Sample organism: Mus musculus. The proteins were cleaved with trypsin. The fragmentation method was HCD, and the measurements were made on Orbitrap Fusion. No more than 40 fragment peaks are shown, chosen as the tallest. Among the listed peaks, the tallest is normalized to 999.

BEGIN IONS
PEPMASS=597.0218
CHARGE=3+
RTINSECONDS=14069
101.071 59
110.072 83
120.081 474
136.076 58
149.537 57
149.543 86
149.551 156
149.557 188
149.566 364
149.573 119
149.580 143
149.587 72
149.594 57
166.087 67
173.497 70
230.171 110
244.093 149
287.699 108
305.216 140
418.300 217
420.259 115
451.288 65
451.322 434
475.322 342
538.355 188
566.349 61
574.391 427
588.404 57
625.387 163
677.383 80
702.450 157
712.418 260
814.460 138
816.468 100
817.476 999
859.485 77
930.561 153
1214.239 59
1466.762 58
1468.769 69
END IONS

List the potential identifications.
[TMTpro]-LGVQDLFSSSK[TMTpro]
Probability: 0.90

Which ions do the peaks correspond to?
{"y(1)": 451.322, "y(2)": 538.355, "y(3)": 625.387, "y(4)": 712.418, "y(5)": 859.485, "b(1)": 418.300, "b(2)": 475.322, "b(3)": 574.391, "b(4)": 702.450, "b(5)": 817.476, "b(6)": 930.561, "int. QD": 244.093, "immonium Q": 101.071, "immonium F": 120.081, "whole tag": 305.216}

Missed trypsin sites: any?
Count: 0.

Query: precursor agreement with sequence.
m/z (calc) = 597.0166; error = +8.8 ppm.